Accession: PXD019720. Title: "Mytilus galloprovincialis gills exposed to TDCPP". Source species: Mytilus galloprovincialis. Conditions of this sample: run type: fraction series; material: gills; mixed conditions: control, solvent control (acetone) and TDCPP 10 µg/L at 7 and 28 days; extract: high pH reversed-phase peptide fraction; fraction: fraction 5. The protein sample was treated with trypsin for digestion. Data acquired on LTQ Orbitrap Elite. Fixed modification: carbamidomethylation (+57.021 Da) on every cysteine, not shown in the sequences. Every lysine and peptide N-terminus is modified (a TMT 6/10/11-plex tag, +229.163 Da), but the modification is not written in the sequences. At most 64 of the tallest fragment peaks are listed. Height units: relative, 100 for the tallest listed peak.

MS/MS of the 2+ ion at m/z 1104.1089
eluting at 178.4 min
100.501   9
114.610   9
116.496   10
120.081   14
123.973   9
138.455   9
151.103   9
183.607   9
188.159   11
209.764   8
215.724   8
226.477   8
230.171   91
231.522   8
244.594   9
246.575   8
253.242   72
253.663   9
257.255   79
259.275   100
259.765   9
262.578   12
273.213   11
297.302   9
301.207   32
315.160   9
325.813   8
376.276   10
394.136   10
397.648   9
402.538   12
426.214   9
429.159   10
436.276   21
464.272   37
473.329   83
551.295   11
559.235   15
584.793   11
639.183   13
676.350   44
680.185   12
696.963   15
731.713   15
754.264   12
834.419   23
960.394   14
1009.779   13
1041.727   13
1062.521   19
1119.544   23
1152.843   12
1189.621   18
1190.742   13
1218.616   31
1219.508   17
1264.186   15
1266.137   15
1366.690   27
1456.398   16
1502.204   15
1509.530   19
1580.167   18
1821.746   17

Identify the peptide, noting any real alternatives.
AYPDASLDGVFQQLPK
Estimated confidence: near certain, 99%
Runners-up: none

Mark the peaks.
[(376.28, "y1 +K"), (473.33, "y2 +P"), (301.21, "b1 +A"), (464.27, "b2 +Y"), (676.35, "b4 +PD"), (834.42, "b6 +AS"), (1062.52, "b8 +LD"), (1119.54, "b9 +G"), (1218.62, "b10 +V"), (273.21, "a1"), (436.28, "a2"), (120.08, "immonium F"), (230.17, "cleaved tag")]